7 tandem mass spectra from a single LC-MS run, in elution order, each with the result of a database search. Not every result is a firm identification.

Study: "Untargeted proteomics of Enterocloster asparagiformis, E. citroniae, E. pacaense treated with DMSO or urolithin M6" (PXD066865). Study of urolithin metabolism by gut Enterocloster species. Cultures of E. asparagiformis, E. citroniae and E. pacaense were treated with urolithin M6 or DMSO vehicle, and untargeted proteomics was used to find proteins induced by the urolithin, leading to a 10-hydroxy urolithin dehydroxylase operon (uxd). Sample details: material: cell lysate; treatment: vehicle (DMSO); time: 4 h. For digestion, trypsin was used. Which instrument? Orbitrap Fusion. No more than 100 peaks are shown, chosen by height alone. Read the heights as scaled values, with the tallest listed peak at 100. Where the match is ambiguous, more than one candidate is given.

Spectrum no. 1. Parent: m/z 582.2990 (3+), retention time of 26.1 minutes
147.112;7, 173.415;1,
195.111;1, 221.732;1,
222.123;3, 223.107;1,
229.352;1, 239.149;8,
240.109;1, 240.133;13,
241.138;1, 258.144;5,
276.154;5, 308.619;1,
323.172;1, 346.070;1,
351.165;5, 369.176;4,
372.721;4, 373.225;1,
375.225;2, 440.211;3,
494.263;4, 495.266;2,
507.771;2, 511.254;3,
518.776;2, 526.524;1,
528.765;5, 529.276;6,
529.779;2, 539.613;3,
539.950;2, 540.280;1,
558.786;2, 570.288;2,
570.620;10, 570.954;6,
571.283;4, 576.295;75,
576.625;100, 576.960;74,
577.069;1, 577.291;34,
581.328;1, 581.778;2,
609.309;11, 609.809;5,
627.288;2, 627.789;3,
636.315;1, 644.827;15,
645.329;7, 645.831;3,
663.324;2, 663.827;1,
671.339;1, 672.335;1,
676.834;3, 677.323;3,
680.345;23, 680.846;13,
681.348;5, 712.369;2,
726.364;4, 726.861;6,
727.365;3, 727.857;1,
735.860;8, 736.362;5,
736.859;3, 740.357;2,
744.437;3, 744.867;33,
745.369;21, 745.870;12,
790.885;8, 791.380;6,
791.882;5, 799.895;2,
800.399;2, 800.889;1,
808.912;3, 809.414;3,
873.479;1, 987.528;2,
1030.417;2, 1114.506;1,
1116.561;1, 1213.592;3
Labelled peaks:
- 147.11: y1
- 276.15: y2
- 375.23: y3
- 744.44: y6
- 372.72: y6^2
- 873.48: y7
- 987.53: y8
- 494.26: y8^2
- 1116.56: y9
- 558.79: y9^2
- 609.31: y10^2
- 644.83: y11^2
- 680.35: y12^2
- 744.87: y13^2
- 808.91: y14^2
- 539.61: y14^3
- 799.90: b14^2
- 258.14: y2-18
- 636.32: y11-17^2
- 671.34: y12-18^2
- 735.86: y13-18^2
- 239.15: b2-18
- 240.13: b2-17
- 369.18: b3-17
- 440.21: b4-17
- 511.25: b5-17
- 740.36: b7-18
- 627.29: b11-18^2
- 627.79: b11-17^2
- 676.83: b12-18^2
- 677.32: b12-17^2
- 726.36: b13-18^2
- 726.86: b13-17^2
- 790.89: b14-18^2
- 576.30: prec-18^3
- 576.63: prec-17^3
- 241.14: b2-17 M+1
- 373.23: y6^2 M+1
- 539.95: y14^3 M+1
- 540.28: y14^3 M+2
- 576.96: prec-17^3 M+1
- 577.29: prec-17^3 M+2
- 609.81: y10^2 M+1
- 645.33: y11^2 M+1
- 645.83: y11^2 M+2
- 680.85: y12^2 M+1
- 681.35: y12^2 M+2
- 727.37: b13-17^2 M+1
- 736.36: y13-18^2 M+1
- 736.86: y13-18^2 M+2
- 745.37: y13^2 M+1
- 745.87: y13^2 M+2
- 791.38: b14-18^2 M+1
- 791.88: b14-18^2 M+2
- 800.40: b14^2 M+1
- 809.41: y14^2 M+1
Assignment: QKEAATENENRVVEK
Assignment confidence: very strong
Close rivals: nothing close
Elemental formula: C71H121N23O28
Mass error: +0.0 ppm
Explained intensity: 88%
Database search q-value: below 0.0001
Source protein: Trigger factor (tig, C0D191)
Location: 280-294
Protein's organism: [Clostridium] asparagiforme

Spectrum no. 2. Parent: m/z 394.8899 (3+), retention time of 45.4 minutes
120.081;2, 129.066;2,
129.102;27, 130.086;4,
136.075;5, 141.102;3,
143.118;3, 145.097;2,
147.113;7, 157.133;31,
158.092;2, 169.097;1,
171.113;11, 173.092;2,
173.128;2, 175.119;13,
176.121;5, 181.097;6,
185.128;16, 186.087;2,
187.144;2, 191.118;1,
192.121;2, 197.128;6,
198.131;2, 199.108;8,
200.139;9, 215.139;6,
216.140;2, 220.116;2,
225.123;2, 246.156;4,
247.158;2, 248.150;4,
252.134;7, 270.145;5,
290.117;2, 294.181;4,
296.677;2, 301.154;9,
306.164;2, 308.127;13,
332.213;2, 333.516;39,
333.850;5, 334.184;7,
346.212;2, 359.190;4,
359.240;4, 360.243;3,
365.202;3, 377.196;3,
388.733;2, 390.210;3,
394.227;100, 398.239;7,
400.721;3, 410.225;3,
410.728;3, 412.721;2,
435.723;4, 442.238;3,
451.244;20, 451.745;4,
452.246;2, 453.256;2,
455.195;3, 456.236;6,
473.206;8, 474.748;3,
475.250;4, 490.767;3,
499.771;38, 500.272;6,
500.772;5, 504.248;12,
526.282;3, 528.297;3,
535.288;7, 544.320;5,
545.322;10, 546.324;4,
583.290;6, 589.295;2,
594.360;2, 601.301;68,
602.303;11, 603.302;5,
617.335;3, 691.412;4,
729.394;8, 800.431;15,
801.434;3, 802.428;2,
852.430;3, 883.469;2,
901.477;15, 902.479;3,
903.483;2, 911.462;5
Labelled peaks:
- 147.11: y1
- 308.13: y2
- 504.25: y4
- 601.30: y5
- 301.15: y5^2
- 729.39: y6
- 365.20: y6^2
- 800.43: y7
- 400.72: y7^2
- 901.48: y8
- 451.24: y8^2
- 499.77: y9^2
- 333.52: y9^3
- 535.29: y10^2
- 185.13: b2
- 388.73: b8^2
- 129.10: y1-18
- 130.09: y1-17
- 290.12: y2-18
- 883.47: y8-18
- 442.24: y8-18^2
- 490.77: y9-18^2
- 526.28: y10-18^2
- 157.13: a2
- 141.10: internal AP-28
- 145.10: internal TA-28
- 169.10: internal AP
- 171.11: internal PT-28
- 173.09: internal TA
- 181.10: internal PT-18
- 197.13: internal PV
- 199.11: internal PT
- 200.14: internal AK
- 252.13: internal APT-18
- 270.15: internal APT
- 294.18: internal PPV
- 398.24: internal PTAK
- 455.20: internal PPVC[+58.0055]
- 333.85: y9^3 M+1
- 451.75: y8^2 M+1
- 452.25: y8^2 M+2
- 500.27: y9^2 M+1
- 500.77: y9^2 M+2
- 602.30: y5 M+1
- 603.30: y5 M+2
- 801.43: y7 M+1
- 902.48: y8 M+1
- 903.48: y8 M+2
Assignment: IAPTAKPPVC[+58.0055]K
Assignment confidence: strong
Close rivals: nothing close

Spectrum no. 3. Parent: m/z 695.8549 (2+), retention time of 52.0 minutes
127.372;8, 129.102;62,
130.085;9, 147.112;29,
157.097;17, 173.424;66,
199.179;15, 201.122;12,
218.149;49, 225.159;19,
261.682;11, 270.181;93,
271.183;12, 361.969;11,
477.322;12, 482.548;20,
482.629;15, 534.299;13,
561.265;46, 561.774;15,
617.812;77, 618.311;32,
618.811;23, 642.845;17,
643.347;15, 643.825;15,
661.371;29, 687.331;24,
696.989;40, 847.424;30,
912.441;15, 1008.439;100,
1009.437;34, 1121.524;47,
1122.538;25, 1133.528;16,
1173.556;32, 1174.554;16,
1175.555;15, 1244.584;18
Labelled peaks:
- 147.11: y1
- 218.15: y2
- 847.42: y7
- 1008.44: y8
- 1121.52: y9
- 561.27: y9^2
- 617.81: y10^2
- 157.10: b2
- 270.18: b3
- 1173.56: b10
- 1244.58: b11
- 130.09: y1-17
- 201.12: y2-17
- 129.10: a2
- 271.18: b3 M+1
- 618.31: y10^2 M+1
- 618.81: y10^2 M+2
- 1009.44: y8 M+1
- 1174.55: b10 M+1
- 1175.56: b10 M+2
Assignment: GVLIC[+58.0055]NTREEAK
Assignment confidence: strong
Close rivals: nothing close

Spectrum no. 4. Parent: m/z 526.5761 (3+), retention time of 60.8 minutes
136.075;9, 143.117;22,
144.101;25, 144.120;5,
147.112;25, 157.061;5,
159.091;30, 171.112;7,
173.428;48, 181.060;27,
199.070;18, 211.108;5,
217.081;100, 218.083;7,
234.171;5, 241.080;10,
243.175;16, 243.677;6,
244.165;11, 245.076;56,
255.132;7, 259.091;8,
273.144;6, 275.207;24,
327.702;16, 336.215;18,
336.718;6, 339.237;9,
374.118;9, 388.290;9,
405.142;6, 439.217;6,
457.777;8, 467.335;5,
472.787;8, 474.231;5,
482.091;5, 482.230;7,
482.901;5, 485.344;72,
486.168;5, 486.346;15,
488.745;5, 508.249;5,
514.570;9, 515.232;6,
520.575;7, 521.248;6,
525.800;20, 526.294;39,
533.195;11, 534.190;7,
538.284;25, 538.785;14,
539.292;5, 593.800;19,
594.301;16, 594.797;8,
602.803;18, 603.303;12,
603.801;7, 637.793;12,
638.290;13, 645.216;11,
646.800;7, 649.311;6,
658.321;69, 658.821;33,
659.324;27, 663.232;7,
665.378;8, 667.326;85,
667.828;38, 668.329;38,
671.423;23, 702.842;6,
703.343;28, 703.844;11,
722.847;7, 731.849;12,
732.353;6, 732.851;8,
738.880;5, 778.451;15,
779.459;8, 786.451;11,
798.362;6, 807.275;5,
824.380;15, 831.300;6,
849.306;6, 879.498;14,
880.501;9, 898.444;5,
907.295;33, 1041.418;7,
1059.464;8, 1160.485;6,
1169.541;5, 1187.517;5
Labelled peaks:
- 147.11: y1
- 275.21: y2
- 388.29: y3
- 485.34: y4
- 243.18: y4^2
- 671.42: y5
- 336.22: y5^2
- 786.45: y6
- 457.78: y7^2
- 538.28: y8^2
- 602.80: y9^2
- 667.33: y10^2
- 731.85: y11^2
- 245.08: b2
- 374.12: b3
- 907.30: b7
- 467.34: y4-18
- 327.70: y5-17^2
- 593.80: y9-18^2
- 658.32: y10-18^2
- 722.85: y11-18^2
- 217.08: a2
- 520.58: prec-18^3
- 241.08: internal EE-18
- 259.09: internal EE
- 339.24: internal PIK
- 405.14: internal C[+58.0055]KD
- 159.09: W immonium
- 218.08: a2 M+1
- 243.68: y4^2 M+1
- 336.72: y5^2 M+1
- 486.35: y4 M+1
- 538.79: y8^2 M+1
- 594.30: y9-18^2 M+1
- 603.30: y9^2 M+1
- 603.80: y9^2 M+2
- 658.82: y10-18^2 M+1
- 659.32: y10-18^2 M+2
- 667.83: y10^2 M+1
- 668.33: y10^2 M+2
- 732.35: y11^2 M+1
- 732.85: y11^2 M+2
Assignment: DEEEC[+58.0055]KDWPIKK
Assignment confidence: strong
Close rivals: nothing close
Source protein: Tryptophanase (ABID13_005285, A0A3E2VBV3)
Location: 230-241
Protein's organism: Enterocloster citroniae

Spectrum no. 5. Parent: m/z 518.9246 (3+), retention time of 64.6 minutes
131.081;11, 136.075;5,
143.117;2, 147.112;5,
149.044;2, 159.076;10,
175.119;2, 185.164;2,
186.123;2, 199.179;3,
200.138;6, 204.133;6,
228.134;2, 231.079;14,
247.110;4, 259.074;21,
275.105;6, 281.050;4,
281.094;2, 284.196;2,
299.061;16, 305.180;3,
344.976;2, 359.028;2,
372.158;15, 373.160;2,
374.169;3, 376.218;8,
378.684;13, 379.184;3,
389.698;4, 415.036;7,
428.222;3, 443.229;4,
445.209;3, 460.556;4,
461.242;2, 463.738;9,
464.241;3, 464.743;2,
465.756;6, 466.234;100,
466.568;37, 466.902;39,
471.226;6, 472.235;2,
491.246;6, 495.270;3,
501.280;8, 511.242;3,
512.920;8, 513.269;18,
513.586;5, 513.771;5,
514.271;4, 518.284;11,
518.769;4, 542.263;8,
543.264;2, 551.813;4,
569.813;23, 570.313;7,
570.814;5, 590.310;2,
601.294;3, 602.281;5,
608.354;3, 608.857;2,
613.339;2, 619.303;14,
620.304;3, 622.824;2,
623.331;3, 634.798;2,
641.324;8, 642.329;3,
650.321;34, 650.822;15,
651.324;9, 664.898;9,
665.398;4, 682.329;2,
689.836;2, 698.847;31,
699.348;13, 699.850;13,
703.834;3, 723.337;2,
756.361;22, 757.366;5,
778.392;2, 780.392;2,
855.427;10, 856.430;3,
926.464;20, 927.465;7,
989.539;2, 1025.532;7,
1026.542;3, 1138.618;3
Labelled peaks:
- 147.11: y1
- 204.13: y2
- 305.18: y3
- 376.22: y4
- 491.25: y5
- 619.30: y6
- 756.36: y7
- 378.68: y7^2
- 855.43: y8
- 428.22: y8^2
- 926.46: y9
- 463.74: y9^2
- 1025.53: y10
- 513.27: y10^2
- 1138.62: y11
- 569.81: y11^2
- 650.32: y12^2
- 698.85: y13^2
- 466.23: y13^3
- 159.08: b2
- 186.12: y2-18
- 601.29: y6-18
- 602.28: y6-17
- 689.84: y13-18^2
- 131.08: a2
- 228.13: a3
- 512.92: prec-18^3
- 231.08: internal PC[+58.0055]-28
- 247.11: internal C[+58.0055]L-28
- 259.07: internal PC[+58.0055]
- 275.11: internal C[+58.0055]L
- 284.20: internal LVA
- 372.16: internal PC[+58.0055]L
- 445.21: internal C[+58.0055]LVA
- 471.23: internal PC[+58.0055]LV
- 542.26: internal PC[+58.0055]LVA
- 373.16: internal PC[+58.0055]L M+1
- 379.18: y7^2 M+1
- 464.24: y9^2 M+1
- 464.74: y9^2 M+2
- 466.57: y13^3 M+1
- 466.90: y13^3 M+2
- 513.77: y10^2 M+1
- 514.27: y10^2 M+2
- 543.26: internal PC[+58.0055]LVA M+1
- 570.31: y11^2 M+1
- 570.81: y11^2 M+2
- 620.30: y6 M+1
- 650.82: y12^2 M+1
- 651.32: y12^2 M+2
- 699.35: y13^2 M+1
- 699.85: y13^2 M+2
- 757.37: y7 M+1
- 856.43: y8 M+1
- 927.47: y9 M+1
- 1026.54: y10 M+1
Assignment: GTPC[+58.0055]LVAVHQDATGK
Assignment confidence: strong
Close rivals: nothing close
Source protein: Ketol-acid reductoisomerase (NADP(+)) (ilvC, C0D3T7)
Location: 146-160
Protein's organism: [Clostridium] asparagiforme

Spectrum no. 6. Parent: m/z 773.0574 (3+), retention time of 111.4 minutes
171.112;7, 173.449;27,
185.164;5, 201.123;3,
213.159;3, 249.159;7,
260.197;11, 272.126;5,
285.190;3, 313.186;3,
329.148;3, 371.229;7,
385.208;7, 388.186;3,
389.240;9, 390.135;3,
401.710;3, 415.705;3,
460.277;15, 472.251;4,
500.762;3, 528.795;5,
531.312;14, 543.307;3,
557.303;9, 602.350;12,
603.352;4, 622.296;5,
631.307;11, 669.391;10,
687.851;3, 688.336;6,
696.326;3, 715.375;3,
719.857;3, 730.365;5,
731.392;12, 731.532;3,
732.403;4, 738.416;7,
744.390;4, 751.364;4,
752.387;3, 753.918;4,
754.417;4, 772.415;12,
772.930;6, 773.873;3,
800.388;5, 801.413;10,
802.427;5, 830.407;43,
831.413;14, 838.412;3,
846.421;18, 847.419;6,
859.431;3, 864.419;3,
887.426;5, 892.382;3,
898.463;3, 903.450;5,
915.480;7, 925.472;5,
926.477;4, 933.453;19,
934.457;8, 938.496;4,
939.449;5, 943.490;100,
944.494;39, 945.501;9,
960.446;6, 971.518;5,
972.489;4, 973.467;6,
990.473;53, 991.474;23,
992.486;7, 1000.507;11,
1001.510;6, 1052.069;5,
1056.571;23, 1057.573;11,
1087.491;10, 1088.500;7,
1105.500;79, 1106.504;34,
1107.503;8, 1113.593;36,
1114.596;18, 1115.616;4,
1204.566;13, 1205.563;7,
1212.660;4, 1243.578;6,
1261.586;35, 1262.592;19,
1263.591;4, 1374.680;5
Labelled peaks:
- 260.20: y2
- 389.24: y3
- 460.28: y4
- 531.31: y5
- 602.35: y6
- 731.39: y7
- 846.42: y8
- 933.45: y9
- 990.47: y10
- 1105.50: y11
- 1204.57: y12
- 1261.59: y13
- 631.31: y13^2
- 1374.68: y14
- 687.85: y14^2
- 744.39: y15^2
- 313.19: b4
- 669.39: b7
- 830.41: b8
- 415.71: b8^2
- 943.49: b9
- 472.25: b9^2
- 1056.57: b10
- 528.80: b10^2
- 1113.59: b11
- 557.30: b11^2
- 1212.66: b12
- 371.23: y3-18
- 1087.49: y11-18
- 1243.58: y13-18
- 622.30: y13-18^2
- 925.47: b9-18
- 285.19: a4
- 171.11: internal GL
- 272.13: internal GVD
- 329.15: internal GVDG
- 385.21: internal IGVD
- 390.14: internal DIC[+58.0055]
- 603.35: y6 M+1
- 831.41: b8 M+1
- 847.42: y8 M+1
- 926.48: b9-18 M+1
- 934.46: y9 M+1
- 944.49: b9 M+1
- 945.50: b9 M+2
- 991.47: y10 M+1
- 992.49: y10 M+2
- 1057.57: b10 M+1
- 1088.50: y11-18 M+1
- 1106.50: y11 M+1
- 1107.50: y11 M+2
- 1114.60: b11 M+1
- 1205.56: y12 M+1
- 1262.59: y13 M+1
- 1263.59: y13 M+2
Assignment: AAGLKDIC[+58.0055]IIGVDGSDEAAAEIK
Assignment confidence: strong
Close rivals: nothing close
Source protein: D-ribose ABC transporter substrate-binding protein (WMQ36_02005, A0ABV1D021)
Location: 278-300
Protein's organism: Enterocloster hominis

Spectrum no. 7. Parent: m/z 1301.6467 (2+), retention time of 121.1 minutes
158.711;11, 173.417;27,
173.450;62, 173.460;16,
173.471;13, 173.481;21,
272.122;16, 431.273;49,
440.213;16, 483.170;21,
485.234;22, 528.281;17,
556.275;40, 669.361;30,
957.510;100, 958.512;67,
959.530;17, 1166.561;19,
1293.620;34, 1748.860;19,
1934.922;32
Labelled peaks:
- 431.27: y3
- 957.51: y9
- 272.12: b3
- 485.23: b6
- 556.28: b7
- 669.36: b8
- 528.28: y4-18
- 958.51: y9 M+1
Assignment: AAEAAAAIGEGLQAFC[+58.0055]IPGSVADQRK
Assignment confidence: weak
Close rivals: nothing close